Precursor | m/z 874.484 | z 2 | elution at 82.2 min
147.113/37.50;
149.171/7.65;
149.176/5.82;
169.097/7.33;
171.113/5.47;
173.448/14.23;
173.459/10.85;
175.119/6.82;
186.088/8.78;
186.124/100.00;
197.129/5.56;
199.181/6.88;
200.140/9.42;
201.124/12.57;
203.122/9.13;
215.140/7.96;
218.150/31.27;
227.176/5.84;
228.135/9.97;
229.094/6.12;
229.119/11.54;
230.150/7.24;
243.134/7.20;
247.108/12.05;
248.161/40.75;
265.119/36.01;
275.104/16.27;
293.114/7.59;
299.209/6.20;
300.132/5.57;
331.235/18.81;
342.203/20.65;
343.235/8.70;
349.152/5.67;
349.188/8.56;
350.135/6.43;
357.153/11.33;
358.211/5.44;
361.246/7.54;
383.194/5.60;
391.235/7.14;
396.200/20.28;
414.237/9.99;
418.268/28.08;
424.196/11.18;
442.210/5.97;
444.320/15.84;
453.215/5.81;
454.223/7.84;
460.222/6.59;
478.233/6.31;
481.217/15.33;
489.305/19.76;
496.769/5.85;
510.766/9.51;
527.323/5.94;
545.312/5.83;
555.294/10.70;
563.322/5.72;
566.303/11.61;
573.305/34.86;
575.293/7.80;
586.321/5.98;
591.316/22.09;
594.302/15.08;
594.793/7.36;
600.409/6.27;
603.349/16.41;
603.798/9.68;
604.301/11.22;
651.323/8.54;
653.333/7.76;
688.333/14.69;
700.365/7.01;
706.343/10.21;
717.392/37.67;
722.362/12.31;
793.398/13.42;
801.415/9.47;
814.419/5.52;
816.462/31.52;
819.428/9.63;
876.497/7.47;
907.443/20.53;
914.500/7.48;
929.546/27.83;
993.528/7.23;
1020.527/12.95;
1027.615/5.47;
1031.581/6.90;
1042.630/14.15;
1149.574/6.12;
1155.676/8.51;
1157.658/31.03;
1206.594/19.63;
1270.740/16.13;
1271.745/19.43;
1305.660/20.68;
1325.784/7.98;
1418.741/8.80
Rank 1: EYGKIDILVNNAGITK
Reliability: almost certain, 99%
Modifications: none
Intensity explained: 56%
Backbone bonds with an ion: 14 of 15
Source protein: 3-oxoacyl-[acyl-carrier-protein] reductase (fabG, D5RE93)
Measured neutral mass: 1746.953 Da
Residues the ladder does not order: E1-Y2
Interpreted peaks: 147.113 y1, 171.113 internal GI, 186.088 internal NA, 186.124 internal GK, 197.129 internal IT-H2O, 199.181 internal IL-CO, 201.124 internal ID-CO, 215.140 internal IT, 227.176 internal IL, 229.094 internal NN, 229.119 internal ID, 230.150 y2-H2O, 248.161 y2, 265.119 a2, 275.104 b2-H2O, 293.114 b2, 299.209 internal GKI, 300.132 internal NNA, 342.203 internal IDI, 343.235 y3-H2O, 349.188 internal YGK, 350.135 b3, 357.153 internal NNAG, 361.246 y3, 414.237 internal GKID, 418.268 y4, 460.222 b4-H2O, 478.233 b4, 489.305 y5, 563.322 a5, 586.321 y6-NH3, 591.316 b5, 603.349 y6, 688.333 b6-H2O, 700.365 y7-NH3, 706.343 b6, 717.392 y7, 816.462 y8, 819.428 b7, 914.500 b8-H2O, 929.546 y9, 1031.581 b9, 1042.630 y10, 1157.658 y11, 1270.740 y12, 1271.745 y12 isotope

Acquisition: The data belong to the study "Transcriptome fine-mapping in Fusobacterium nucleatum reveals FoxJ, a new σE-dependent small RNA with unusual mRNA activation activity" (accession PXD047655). Origin (species): Fusobacterium nucleatum subsp. nucleatum ATCC 23726. The sample: strain: ATCC 23726; material: cells; genome: NZ_CP028109.1. Digestion of the proteins employed trypsin. Run on Orbitrap Fusion, fragmented with HCD.